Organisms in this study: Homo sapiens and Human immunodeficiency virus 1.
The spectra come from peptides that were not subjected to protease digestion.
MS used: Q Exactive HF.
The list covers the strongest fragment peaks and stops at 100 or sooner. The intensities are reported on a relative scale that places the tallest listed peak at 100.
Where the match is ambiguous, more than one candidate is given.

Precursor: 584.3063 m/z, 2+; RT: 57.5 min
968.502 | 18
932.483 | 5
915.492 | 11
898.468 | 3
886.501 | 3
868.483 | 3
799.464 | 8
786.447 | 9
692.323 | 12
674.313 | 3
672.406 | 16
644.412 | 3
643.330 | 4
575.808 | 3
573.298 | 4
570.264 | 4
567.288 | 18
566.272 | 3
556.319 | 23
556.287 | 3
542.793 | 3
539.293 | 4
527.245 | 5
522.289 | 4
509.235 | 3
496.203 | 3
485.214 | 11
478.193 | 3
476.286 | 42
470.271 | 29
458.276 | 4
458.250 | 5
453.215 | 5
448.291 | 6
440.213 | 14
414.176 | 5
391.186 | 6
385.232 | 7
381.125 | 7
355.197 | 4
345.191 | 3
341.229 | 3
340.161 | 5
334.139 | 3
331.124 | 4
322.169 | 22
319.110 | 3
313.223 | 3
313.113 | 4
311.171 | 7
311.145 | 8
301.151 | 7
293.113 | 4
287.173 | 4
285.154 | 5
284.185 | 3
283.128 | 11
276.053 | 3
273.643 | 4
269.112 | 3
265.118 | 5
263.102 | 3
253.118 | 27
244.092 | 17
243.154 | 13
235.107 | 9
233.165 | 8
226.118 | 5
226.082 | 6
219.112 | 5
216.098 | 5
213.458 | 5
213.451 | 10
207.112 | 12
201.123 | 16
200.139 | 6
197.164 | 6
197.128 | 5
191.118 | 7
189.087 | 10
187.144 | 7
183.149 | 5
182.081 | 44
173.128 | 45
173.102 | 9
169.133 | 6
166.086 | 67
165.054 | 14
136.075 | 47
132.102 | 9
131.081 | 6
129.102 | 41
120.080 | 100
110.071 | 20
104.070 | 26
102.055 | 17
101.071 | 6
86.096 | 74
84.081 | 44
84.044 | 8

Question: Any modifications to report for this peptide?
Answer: Negative.

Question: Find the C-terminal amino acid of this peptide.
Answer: That is phenylalanine (F).

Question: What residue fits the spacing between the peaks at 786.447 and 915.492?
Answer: Observed 129.045, residue mass 129.043, matched to glutamate (E).

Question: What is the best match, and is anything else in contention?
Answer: KAYLPVNESF, 0.99

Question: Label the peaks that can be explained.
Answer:
immonium F 120.080
immonium L/I 86.096
y1 166.086
immonium Y 136.075
immonium K-NH3 84.081
b4 476.286
y2 253.118
immonium E 102.055
b6 672.406
int PVNE 440.213
y6 692.323
b8 915.492
b7 786.447
y2-H2O 235.107
immonium E-H2O 84.044
int PVN 311.171
a4 448.291
b2 200.139
b8++ 458.250
int PVNES 527.245
b5++ 287.173
int NES-H2O 313.113
int NES 331.124
b4-H2O 458.276
b8-NH3 898.468
y4 496.203
y6-H2O 674.313
y4-H2O 478.193
a6 644.412
b3-H2O 345.191

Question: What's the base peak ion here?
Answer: What appears at m/z 120.080 is immonium F, namely the immonium ion of phenylalanine.